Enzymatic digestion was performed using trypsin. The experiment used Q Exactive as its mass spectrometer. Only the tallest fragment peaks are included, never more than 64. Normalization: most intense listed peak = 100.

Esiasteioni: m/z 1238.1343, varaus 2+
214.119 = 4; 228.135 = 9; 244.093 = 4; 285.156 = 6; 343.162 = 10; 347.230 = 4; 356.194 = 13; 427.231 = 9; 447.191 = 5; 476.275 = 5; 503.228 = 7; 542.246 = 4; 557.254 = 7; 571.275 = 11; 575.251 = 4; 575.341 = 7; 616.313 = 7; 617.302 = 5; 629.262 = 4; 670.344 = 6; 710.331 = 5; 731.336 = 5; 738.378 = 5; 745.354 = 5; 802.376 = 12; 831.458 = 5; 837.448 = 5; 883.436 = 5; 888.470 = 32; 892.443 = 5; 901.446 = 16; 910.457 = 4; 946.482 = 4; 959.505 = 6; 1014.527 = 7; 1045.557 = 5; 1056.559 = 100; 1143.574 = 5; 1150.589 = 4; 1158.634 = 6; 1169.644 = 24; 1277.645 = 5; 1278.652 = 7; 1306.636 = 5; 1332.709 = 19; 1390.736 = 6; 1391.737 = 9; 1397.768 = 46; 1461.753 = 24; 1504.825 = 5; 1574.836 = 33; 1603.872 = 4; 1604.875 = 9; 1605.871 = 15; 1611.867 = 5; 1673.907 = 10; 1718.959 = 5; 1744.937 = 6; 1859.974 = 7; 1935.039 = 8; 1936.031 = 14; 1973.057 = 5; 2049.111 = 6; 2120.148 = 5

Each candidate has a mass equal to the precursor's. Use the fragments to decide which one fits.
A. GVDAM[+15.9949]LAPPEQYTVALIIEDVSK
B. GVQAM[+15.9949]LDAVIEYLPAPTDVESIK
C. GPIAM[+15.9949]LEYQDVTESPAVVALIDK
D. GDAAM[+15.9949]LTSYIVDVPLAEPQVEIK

Best fit: B
The b and y ion matches total 1 for A, 25 for B, 0 for C and 3 for D.

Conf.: 0.99
Peak assignments:
228.135: int. VQ
285.156: b3
347.230: y3
356.194: b4
447.191: int. AM[+15.9949]LD
476.275: y4
503.228: b5
542.246: int. PTDVE
575.341: y5
616.313: b6
731.336: b7
738.378: b8-CH4SO
802.376: b8
837.448: y15²⁺
883.436: b9-H2O
888.470: y8
901.446: b9
959.505: y9
1014.527: b10
1056.559: y10
1143.574: b11
1169.644: y11
1278.652: a12
1306.636: b12
1332.709: y12
1461.753: y13
1574.836: y14
1673.907: y15
1744.937: y16
1859.974: y17
1936.031: b19-CH4SO
1973.057: y18